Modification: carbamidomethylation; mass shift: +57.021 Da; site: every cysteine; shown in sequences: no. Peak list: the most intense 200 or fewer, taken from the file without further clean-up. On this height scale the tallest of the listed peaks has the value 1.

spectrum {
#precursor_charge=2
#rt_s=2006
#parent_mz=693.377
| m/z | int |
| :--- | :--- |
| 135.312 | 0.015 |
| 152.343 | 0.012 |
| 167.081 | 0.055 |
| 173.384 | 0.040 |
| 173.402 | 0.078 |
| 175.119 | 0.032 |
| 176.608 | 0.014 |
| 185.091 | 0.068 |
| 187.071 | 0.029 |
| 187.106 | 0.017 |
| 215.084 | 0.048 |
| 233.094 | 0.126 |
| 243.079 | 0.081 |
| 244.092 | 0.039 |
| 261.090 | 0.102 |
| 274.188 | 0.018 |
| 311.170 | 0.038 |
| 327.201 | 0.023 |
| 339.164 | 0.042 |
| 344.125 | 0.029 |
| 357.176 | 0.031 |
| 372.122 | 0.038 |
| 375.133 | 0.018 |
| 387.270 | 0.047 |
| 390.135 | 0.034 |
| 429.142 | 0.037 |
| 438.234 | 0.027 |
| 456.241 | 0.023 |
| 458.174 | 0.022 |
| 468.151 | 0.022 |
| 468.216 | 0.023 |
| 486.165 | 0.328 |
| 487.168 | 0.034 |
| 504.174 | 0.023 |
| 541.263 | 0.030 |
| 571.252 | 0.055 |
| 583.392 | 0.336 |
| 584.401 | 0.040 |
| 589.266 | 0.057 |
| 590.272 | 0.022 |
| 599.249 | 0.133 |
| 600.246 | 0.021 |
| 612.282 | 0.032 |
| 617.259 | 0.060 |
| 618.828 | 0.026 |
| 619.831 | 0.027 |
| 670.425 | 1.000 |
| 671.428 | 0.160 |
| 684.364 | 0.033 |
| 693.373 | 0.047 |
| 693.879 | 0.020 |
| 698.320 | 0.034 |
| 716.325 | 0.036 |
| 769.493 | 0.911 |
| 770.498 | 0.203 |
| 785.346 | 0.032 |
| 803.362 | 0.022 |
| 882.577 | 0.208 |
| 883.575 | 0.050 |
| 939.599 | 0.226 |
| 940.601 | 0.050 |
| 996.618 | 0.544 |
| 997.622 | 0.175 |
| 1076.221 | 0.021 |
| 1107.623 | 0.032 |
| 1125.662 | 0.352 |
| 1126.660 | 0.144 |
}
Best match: EMEGGLVSPVLVR 0.99
PTMs: none; Calculated monoisotopic mass: 1384.7384 Da; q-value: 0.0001; Organism: Ferrimicrobium acidiphilum; Neutral mass: 1384.739 Da
Ion assignments:
175.12 y1
274.19 y2
387.27 y3
583.39 y5
670.43 y6
769.49 y7
882.58 y8
939.60 y9
996.62 y10
1125.66 y11
261.09 b2
390.14 b3
504.17 b5
617.26 b6
716.33 b7
803.36 b8
327.20 y6-17^2
243.08 b2-18
372.12 b3-18
429.14 b4-18
486.17 b5-18
599.25 b6-18
698.32 b7-18
785.35 b8-18
233.09 a2
589.27 a6
684.36 precursor-18^2
693.37 precursor^2
167.08 internal SP-18
185.09 internal SP
187.07 internal EG
187.11 internal VS
244.09 internal EGG
357.18 internal EGGL
375.13 internal MEGG
487.17 b5-18 13C
584.40 y5 13C
590.27 a6 13C
671.43 y6 13C
693.88 precursor^2 13C
770.50 y7 13C
883.58 y8 13C
940.60 y9 13C
997.62 y10 13C
1126.66 y11 13C

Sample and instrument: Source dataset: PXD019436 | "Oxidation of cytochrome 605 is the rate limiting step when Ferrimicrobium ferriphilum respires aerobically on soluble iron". organism=Ferrimicrobium acidiphilum DSM 19497. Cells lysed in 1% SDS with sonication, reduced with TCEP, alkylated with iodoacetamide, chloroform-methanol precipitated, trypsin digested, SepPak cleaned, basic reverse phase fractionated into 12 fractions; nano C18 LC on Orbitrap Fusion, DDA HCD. Sample conditions: run type: fraction series; strain: DSM 19497; material: cells; fraction: basic reverse phase fraction 09. Protease for the digest: trypsin. MS instrument: Orbitrap Fusion | fragmentation: HCD.